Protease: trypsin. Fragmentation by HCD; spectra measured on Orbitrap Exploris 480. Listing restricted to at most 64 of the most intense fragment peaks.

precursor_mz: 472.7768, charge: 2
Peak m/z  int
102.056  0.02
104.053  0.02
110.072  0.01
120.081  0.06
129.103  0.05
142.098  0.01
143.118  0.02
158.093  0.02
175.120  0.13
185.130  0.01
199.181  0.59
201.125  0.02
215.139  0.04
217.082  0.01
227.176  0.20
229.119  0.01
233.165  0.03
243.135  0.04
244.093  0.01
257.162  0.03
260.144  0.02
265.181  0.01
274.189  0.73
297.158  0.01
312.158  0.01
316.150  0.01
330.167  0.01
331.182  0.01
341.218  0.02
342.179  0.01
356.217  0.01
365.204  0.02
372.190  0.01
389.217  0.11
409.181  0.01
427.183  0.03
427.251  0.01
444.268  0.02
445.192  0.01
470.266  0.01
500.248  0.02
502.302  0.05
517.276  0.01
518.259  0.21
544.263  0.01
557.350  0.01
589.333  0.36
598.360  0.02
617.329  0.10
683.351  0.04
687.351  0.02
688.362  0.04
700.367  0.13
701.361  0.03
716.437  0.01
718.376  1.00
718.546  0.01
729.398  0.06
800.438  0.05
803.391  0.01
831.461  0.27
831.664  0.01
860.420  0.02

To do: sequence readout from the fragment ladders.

Precursor: m/z 472.7768; charge: 2+; neutral mass: 943.539 Da.

y series from the C-terminal end, starting value H2O + H+ (19.018):
y1 175.120: +156.102 = R
y2 274.189: +99.069 = V
y3 389.217: +115.028 = D
y4 502.302: +113.085 = L/I
y5 589.333: +87.031 = S
y6 718.376: +129.043 = E
y7 831.461: +113.085 = L/I
Interval from the last y ion to the full peptide (MH+): 113.09 = L/I

For the b series, read from the N-terminus and start from a proton (1.007):
b2 227.176: +226.169 = a gap consistent with L/I + L/I
b3 356.217: +129.041 = E

Sequence matched: LLESLDVR (theoretical mass 943.534 Da). Note that the steps do not separate L from I.

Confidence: 99%
Fragment matches: [(102.056, "imm(E)"), (158.093, "y1-NH3"), (175.120, "y1"), (199.181, "a2"), (201.125, "int SL"), (215.139, "int LE-CO"), (217.082, "int ES"), (227.176, "b2"), (229.119, "int LD"), (243.135, "int LE"), (257.162, "y2-NH3"), (274.189, "y2"), (312.158, "int LES-H2O"), (316.150, "int SLD"), (330.167, "int LES"), (356.217, "b3"), (372.190, "y3-NH3"), (389.217, "y3"), (445.192, "int ESLD"), (502.302, "y4"), (589.333, "y5"), (700.367, "y6-H2O"), (718.376, "y6"), (831.461, "y7")]
Probable second peptide in the scan: MKALLGDAVEDVR/3 at m/z 472.93, with b2 260.144, b3 331.182, b4 444.268, y4 518.259, b5 557.350, y5 617.329, y6 688.362, b7 729.398, b8 800.438, y7 803.391, y8 860.420